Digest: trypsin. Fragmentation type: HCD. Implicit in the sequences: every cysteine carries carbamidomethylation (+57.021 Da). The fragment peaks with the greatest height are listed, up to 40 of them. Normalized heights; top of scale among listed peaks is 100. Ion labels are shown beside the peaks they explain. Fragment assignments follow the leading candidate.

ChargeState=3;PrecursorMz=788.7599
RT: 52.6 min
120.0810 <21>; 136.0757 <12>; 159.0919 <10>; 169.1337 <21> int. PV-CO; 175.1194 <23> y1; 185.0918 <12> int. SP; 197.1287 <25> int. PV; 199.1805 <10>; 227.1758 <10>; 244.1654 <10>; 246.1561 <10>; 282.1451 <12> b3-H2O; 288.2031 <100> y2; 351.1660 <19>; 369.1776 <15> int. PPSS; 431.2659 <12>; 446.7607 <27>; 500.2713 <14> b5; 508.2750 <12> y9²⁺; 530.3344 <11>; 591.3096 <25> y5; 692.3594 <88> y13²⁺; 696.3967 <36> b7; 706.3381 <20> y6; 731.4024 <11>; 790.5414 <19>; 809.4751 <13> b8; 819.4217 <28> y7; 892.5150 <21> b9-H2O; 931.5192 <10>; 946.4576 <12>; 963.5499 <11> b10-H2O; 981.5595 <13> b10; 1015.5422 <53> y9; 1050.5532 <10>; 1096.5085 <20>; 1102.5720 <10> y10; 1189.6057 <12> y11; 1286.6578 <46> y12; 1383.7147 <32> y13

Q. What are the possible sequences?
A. TPTISPVITAPPSSPVLDTSDIR (very strong, 98%)

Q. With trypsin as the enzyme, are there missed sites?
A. Count: 0.